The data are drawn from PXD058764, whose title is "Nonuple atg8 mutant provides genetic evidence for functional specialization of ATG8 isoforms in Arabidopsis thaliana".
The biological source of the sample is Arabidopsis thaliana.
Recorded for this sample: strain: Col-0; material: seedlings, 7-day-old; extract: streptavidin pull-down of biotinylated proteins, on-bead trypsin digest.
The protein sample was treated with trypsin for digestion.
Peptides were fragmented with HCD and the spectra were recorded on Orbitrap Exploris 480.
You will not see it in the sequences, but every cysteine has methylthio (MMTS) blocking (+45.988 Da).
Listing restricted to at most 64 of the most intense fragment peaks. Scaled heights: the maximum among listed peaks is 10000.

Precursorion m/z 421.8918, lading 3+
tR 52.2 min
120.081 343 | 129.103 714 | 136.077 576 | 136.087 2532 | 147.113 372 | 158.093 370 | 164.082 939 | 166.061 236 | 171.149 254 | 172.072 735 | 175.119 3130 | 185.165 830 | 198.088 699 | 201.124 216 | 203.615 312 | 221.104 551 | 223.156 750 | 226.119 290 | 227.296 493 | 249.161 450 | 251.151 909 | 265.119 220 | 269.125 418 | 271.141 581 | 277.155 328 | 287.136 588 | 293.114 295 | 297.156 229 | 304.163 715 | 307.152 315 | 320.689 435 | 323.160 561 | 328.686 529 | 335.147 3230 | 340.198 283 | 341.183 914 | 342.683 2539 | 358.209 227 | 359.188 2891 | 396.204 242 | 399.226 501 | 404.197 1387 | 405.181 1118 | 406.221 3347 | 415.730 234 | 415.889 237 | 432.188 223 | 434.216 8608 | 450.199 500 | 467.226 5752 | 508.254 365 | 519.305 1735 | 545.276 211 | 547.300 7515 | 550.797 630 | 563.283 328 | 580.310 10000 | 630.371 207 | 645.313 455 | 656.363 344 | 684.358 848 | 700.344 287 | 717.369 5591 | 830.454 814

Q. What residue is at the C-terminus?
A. That is arginine (R).

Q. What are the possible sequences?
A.
- (+26.02)-HGNVLHLYER - good

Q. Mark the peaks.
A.
175.119: y1
304.163: y2
467.226: y3
580.310: y4
717.369: y5
359.188: y5++
830.454: y6
415.730: y6++
550.797: y9++
164.082: b1
221.104: b2
335.147: b3
434.216: b4
547.300: b5
684.358: b6
342.683: b6++
399.226: b7++
545.276: b9++
158.093: y1-NH3
287.136: y2-NH3
450.199: y3-NH3
563.283: y4-NH3
700.344: y5-NH3
136.087: a1
307.152: a3
406.221: a4
519.305: a5
656.363: a6
415.889: parent-H2O+++
172.072: int GN
223.156: int LH-CO
249.161: int LY-CO
251.151: int LH
265.119: int YE-CO
271.141: int GNV
277.155: int LY
293.114: int YE
136.077: Imm-Y

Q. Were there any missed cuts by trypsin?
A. Zero missed sites.

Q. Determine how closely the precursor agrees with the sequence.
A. Theoretical m/z = 421.8913, thus error = +1.2 ppm.